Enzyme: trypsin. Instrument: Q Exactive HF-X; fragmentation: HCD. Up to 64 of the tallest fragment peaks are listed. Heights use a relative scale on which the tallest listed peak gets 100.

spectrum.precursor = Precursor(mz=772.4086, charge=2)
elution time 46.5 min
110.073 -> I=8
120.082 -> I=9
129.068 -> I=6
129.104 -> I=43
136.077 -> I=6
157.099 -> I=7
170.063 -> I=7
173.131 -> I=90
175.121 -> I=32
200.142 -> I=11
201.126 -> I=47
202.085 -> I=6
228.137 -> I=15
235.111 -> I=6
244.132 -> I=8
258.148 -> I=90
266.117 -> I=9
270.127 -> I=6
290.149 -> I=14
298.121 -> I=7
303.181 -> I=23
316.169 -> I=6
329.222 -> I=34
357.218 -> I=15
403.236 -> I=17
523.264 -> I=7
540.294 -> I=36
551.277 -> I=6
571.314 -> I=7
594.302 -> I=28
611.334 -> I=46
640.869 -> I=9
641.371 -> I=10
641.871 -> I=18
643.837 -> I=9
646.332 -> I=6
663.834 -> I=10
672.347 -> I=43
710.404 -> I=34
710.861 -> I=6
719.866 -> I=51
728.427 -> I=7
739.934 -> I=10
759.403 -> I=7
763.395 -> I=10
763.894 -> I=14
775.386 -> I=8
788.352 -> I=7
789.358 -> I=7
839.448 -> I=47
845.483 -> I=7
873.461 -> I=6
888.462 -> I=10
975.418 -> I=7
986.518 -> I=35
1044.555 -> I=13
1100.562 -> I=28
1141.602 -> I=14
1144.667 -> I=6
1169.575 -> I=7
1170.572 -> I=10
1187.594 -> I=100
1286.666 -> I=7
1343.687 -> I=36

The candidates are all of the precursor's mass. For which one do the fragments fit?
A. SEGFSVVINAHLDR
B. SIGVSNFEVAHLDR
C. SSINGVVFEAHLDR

B. Tally of matched b and y ions: 5 for A, 18 for B and 6 for C.

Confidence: confident
Ions assigned: 175.121 = y1+, 290.149 = y2+, 403.236 = y3+, 540.294 = y4+, 611.334 = y5+, 710.404 = y6+, 839.448 = y7+, 986.518 = y8+, 1100.562 = y9+, 1187.594 = y10+, 594.302 = y10++, 1286.666 = y11+, 643.837 = y11++, 1343.687 = y12+, 672.347 = y12++, 201.126 = b2+, 258.148 = b3+, 357.218 = b4+, 523.264 = y4-NH3+, 1169.575 = y10-H2O+, 1170.572 = y10-NH3+, 663.834 = y12-NH3++, 173.131 = a2+, 329.222 = a4+, 763.395 = precursor-H2O++, 763.894 = precursor-NH3++, 129.104 = internal GV-CO, 157.099 = internal GV, 202.085 = internal SN, 244.132 = internal GVS, 110.073 = imm(H), 120.082 = imm(F)